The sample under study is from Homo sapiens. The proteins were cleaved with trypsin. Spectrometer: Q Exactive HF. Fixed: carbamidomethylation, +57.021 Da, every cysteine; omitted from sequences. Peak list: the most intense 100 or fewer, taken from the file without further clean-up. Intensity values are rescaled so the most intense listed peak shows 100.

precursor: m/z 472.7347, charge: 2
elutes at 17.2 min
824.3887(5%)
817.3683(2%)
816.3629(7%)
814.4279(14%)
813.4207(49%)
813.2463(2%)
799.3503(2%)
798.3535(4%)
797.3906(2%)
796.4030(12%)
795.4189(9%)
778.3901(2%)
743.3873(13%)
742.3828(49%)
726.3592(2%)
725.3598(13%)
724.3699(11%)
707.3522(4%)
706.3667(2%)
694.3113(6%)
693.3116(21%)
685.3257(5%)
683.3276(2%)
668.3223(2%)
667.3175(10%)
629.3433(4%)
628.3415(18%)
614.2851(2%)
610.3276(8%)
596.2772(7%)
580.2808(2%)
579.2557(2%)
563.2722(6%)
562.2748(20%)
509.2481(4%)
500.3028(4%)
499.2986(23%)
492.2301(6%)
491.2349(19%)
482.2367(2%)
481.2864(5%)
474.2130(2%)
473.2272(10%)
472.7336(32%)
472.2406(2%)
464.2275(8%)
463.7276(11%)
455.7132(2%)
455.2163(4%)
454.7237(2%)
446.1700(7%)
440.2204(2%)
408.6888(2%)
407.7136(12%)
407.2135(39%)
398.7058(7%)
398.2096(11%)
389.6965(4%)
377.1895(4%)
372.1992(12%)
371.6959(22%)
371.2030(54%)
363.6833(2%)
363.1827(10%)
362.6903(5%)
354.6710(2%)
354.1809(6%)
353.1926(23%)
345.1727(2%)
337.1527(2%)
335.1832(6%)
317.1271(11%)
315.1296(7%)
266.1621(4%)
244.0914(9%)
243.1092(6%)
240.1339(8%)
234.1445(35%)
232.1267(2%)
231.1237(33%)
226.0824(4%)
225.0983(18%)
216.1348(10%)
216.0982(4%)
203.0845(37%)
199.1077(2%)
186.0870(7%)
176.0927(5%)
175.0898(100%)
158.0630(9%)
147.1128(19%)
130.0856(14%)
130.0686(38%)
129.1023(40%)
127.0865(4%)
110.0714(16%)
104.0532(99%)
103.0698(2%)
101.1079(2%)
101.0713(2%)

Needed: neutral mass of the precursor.
In daltons, 943.455, from (m/z − 1.00728) × 2.

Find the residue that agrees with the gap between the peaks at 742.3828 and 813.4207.
That is a gap of 71.0379, so it matches alanine (A) (residue mass 71.0371).

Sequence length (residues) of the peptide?
The peptide has 8 residues.

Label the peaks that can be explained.
K immonium at 101.1079, M immonium at 104.0532, H immonium at 110.0714, y1-H2O at 129.1023, y1-NH3 at 130.0856, y1 at 147.1128, a2 at 175.0898, a2 iso1 at 176.0927, internal-AN at 186.0870, b2 at 203.0845, internal-NE-CO at 216.0982, y2-H2O at 216.1348, internal-HS at 225.0983, internal-NE-H2O at 226.0824, y2 at 234.1445, internal-NE at 244.0914, internal-KH at 266.1621, internal-ANE at 315.1296, b3 at 317.1271, y3-H2O at 353.1926, y3-NH3 at 354.1809, y6-H2O++ at 362.6903, y6-NH3++ at 363.1827, y6-NH3++ iso1 at 363.6833, y3 at 371.2030, y6++ at 371.6959, y6++ iso1 at 372.1992, y7-H2O++ at 398.2096, y7++ at 407.2135, y7++ iso1 at 407.7136, b4 at 446.1700, precursor-H2O++ at 463.7276, precursor-H2O++ iso1 at 464.2275, precursor++ at 472.7336, y4-H2O at 481.2864, internal-EKHS at 482.2367, y4 at 499.2986, y4 iso1 at 500.3028, internal-NEKH at 509.2481, y5-H2O at 610.3276, y5 at 628.3415, y5 iso1 at 629.3433, b6-H2O at 693.3116, b6-H2O iso1 at 694.3113, y6-H2O at 724.3699, y6-NH3 at 725.3598, y6-NH3 iso1 at 726.3592, y6 at 742.3828, y6 iso1 at 743.3873, b7 at 798.3535, b7 iso1 at 799.3503, y7 at 813.4207, y7 iso1 at 814.4279

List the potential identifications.
MANEKHSK
Estimated confidence: high, 99%

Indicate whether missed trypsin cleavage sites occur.
Cleavage was missed after K5, for a total of 1.

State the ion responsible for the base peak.
It is a2 at m/z 175.0898: the first 2 residues (MA), charge 1+, minus CO.